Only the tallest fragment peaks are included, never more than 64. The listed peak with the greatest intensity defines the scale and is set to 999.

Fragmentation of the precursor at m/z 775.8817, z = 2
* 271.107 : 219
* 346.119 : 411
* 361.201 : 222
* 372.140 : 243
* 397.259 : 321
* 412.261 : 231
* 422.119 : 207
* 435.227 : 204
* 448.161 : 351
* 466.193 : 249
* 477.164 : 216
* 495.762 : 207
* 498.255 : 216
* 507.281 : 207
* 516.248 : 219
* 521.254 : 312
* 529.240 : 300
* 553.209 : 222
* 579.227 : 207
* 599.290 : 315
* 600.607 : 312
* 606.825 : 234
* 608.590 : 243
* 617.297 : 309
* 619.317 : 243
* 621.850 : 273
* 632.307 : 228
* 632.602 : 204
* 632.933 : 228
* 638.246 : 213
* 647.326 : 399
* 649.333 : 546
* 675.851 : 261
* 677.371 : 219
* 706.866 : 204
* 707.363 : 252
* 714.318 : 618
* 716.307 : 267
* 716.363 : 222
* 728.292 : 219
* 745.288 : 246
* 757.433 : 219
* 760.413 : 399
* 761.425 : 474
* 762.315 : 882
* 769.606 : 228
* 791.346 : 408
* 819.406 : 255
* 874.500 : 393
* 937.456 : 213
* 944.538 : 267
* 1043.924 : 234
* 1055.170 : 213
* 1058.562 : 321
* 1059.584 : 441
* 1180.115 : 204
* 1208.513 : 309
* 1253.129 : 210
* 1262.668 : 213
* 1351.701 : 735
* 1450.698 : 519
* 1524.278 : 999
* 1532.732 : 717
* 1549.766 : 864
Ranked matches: {"C[Carbamidomethyl]QGFNALIQTGWR": 0.90}
PTMs: carbamidomethylation on C1
Molecular formula: C68H103N21O19S
Error: +1.8 ppm
Protein: DUF1353 domain-containing protein (CCNA_00218, A0A0H3C324)
Position in protein: 199-211
Organism: Caulobacter vibrioides
Neutral mass: 1549.749 Da
Annotation: 346.119 b3 | 791.346 b7 | 647.326 y5 | 760.413 y6 | 1058.562 y9 | 944.538 y8 | 361.201 y2 | 1262.668 y11

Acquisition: The sample originates from Caulobacter vibrioides NA1000. enzyme=trypsin. Instrument = timsTOF Pro.